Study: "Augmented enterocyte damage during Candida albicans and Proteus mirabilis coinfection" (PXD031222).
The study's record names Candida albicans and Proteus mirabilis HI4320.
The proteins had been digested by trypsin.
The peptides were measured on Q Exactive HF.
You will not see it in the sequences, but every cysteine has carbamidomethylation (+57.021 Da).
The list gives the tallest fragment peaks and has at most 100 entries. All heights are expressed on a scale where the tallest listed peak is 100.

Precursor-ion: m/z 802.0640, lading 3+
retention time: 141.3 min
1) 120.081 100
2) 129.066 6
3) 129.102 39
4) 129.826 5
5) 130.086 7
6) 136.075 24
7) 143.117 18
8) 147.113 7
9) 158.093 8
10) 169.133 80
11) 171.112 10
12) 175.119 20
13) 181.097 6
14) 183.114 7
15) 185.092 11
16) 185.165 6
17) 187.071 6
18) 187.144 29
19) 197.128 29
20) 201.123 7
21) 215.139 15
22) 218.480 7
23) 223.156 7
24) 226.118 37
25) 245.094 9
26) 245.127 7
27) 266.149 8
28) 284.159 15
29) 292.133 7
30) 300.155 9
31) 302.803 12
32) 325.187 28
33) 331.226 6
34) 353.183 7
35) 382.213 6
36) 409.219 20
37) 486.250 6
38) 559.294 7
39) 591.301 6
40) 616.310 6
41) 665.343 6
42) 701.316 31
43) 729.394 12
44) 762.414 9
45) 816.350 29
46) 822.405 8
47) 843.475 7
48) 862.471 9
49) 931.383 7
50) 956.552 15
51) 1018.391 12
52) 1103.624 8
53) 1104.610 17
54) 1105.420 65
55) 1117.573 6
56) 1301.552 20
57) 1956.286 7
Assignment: VKPQVYAGLFPVSSDDYESFR, probability 90%
Calculated mass: 2403.1747 Da
Explained intensity: 39%
Source protein: Elongation factor 4 (lepA, B4F049)
Residues: 291-311
Organism: Proteus mirabilis
Precursor neutral mass: 2403.170 Da
Stretches of unproven order: V1-G8, P11-S13, Y17-E18, S19-F20
Marked peaks:
120.081 → imm. F
136.075 → imm. Y
158.093 → y1-NH3
175.119 → y1
266.149 → internal PVS-H2O
284.159 → internal PVS
325.187 → internal PQV
409.219 → y3
616.310 → internal PQVYAG
701.316 → y5
816.350 → y6
843.475 → b8
931.383 → y7
956.552 → b9
1018.391 → y8
1103.624 → b10
1301.552 → y11